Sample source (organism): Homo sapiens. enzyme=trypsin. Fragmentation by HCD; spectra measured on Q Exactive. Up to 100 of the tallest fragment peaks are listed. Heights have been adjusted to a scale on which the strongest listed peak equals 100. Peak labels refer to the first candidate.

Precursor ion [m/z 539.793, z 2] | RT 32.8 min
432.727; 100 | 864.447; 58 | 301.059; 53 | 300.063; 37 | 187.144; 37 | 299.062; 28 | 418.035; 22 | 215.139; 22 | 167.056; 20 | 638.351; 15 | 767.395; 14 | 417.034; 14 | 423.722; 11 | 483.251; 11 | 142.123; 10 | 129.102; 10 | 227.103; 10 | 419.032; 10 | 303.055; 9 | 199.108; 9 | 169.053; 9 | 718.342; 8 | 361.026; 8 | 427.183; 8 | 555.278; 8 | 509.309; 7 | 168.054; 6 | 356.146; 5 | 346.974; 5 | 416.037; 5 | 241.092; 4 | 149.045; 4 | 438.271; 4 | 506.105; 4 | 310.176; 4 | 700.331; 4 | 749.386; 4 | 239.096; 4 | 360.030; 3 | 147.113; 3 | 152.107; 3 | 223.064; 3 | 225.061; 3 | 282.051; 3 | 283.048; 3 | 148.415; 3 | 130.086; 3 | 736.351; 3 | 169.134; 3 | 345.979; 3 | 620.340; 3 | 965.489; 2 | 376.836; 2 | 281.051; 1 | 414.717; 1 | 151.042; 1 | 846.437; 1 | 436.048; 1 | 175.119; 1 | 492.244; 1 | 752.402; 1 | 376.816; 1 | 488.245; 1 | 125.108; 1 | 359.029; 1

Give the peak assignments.
147.113 y1 | 310.176 y2 | 438.271 y3 | 509.309 y4 | 638.351 y5 | 767.395 y6 | 864.447 y7 | 432.727 y7++ | 965.489 y8 | 483.251 y8++ | 215.139 b2 | 129.102 y1-H2O | 130.086 y1-NH3 | 620.340 y5-H2O | 749.386 y6-H2O | 846.437 y7-H2O | 423.722 y7-H2O++ | 187.144 a2 | 199.108 internal TP | 227.103 internal PE | 356.146 internal PEE | 427.183 internal PEEA | 492.244 internal EAKY | 555.278 internal PEEAK | 718.342 internal PEEAKY

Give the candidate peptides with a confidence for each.
ITPEEAKYK (confident, 99%)

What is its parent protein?
Small ribosomal subunit protein eS4, X isoform (RPS4X, P62701), residues 114 to 122.

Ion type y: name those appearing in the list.
y1, y2, y3, y4, y5, y6, y7 and y8.